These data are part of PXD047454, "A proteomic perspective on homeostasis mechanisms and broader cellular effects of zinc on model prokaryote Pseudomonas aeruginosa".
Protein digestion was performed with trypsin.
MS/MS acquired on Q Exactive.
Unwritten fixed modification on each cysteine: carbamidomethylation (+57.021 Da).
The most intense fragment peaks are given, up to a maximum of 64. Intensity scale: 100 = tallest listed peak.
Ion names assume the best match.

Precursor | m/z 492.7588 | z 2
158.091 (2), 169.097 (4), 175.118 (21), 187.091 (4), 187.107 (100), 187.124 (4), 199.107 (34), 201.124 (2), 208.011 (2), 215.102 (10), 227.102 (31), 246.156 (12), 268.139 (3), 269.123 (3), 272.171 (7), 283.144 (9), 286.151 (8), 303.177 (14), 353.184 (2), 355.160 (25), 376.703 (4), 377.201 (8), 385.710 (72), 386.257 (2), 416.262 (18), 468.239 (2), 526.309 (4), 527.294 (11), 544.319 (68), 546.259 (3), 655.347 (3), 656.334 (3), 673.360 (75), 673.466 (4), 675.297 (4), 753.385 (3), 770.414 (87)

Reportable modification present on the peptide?
None to report.

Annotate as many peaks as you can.
y(1) (175.118), y(2) (303.177), y(3) (416.262), y(4) (544.319), y(5) (673.360), y(6) (770.414), y(6) 2+ (385.710), b(2) (215.102), y(1)-NH3 (158.091), y(2)-NH3 (286.151), y(4)-H2O (526.309), y(4)-NH3 (527.294), y(5)-H2O (655.347), y(5)-NH3 (656.334), y(6)-NH3 (753.385), y(6)-H2O 2+ (376.703), y(6)-NH3 2+ (377.201), a(2) (187.107), internal-PE-CO (199.107), internal-PE (227.102), internal-PEQ (355.160)

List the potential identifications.
DVPEQIQR
Probability: 99%

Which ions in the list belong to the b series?
b2.

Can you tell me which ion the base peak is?
The peak at m/z 187.107 is a(2): the first 2 residues (DV), charge 1+, minus CO.

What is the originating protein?
Catalase A (katA, O52762), residues 449 to 456.

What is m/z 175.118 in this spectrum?
m/z 175.118 represents y(1), namely the last residue (R), charge 1+.